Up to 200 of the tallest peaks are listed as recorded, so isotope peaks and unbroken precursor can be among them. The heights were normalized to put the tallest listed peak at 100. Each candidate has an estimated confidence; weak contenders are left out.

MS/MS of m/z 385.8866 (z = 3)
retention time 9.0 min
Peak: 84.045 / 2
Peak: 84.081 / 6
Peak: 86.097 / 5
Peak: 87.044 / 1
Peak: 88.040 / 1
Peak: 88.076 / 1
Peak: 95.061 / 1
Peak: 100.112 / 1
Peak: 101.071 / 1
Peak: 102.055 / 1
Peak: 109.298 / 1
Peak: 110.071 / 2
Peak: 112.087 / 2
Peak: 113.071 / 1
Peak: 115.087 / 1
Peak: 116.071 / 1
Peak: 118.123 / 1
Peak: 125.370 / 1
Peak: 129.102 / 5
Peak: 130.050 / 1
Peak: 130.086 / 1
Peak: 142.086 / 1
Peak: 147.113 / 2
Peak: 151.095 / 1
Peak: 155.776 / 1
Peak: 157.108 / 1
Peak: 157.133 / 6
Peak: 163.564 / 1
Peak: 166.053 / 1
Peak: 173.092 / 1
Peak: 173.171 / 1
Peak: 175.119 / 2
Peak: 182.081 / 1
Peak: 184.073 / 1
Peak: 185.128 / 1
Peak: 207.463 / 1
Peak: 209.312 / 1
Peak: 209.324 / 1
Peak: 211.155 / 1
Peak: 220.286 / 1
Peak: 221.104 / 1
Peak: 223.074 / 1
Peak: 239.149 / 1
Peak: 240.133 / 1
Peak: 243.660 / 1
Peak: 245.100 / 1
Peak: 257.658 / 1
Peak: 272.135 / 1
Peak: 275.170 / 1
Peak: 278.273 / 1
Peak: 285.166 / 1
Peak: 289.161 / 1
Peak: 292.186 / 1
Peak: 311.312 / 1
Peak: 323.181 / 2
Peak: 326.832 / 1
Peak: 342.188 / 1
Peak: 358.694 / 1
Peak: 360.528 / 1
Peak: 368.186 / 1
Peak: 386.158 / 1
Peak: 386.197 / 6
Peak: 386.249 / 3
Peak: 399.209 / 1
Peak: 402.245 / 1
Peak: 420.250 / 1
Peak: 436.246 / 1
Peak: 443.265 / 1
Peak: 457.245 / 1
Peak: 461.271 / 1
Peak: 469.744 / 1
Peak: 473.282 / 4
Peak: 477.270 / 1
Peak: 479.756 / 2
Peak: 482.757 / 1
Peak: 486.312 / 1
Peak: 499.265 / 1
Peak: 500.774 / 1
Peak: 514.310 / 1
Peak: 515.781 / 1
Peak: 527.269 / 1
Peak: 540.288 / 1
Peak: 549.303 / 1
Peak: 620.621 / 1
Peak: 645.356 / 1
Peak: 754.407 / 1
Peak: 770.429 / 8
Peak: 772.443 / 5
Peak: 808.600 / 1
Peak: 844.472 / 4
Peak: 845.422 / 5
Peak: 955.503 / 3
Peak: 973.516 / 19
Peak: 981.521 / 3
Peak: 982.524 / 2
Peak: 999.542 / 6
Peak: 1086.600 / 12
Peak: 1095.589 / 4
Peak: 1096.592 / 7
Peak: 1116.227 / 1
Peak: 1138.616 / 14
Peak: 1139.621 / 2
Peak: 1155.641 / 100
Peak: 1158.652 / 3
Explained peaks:
- 1155.641: parent
- 999.542: y8
- 86.097: imm. L/I
- 473.282: y4
- 175.119: y1
- 84.045: imm. Q-NH3
- 112.087: imm. R-NH3
- 399.209: b3
- 342.188: b5^2
- 436.246: y7^2
- 101.071: imm. Q
- 754.407: b6
- 272.135: y2-NH3
- 402.245: y3
- 289.161: y2
- 285.166: b2
- 482.757: b8-NH3^2
- 527.269: b4
- 157.108: y1-H2O
First choice: RQNQRALNR
Confidence in the match: 90%
Close rivals: n/a
Chemical formula: C45H82N22O14; Precursor error: -0.1 ppm; Bond coverage: 8 of 8; Protein's organism: Homo sapiens; Neutral mass: 1154.638 Da; Order taken from the database: none

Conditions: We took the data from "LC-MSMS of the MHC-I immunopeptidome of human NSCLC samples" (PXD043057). The sample was obtained from Homo sapiens. Conditions of this sample: material: lung tumor tissue; clinical group: non-small cell lung carcinoma; extract: MHC class I immunoprecipitation (W6/32), eluted peptides. Enzyme field: none; sample not digested. The data come from orbitrap.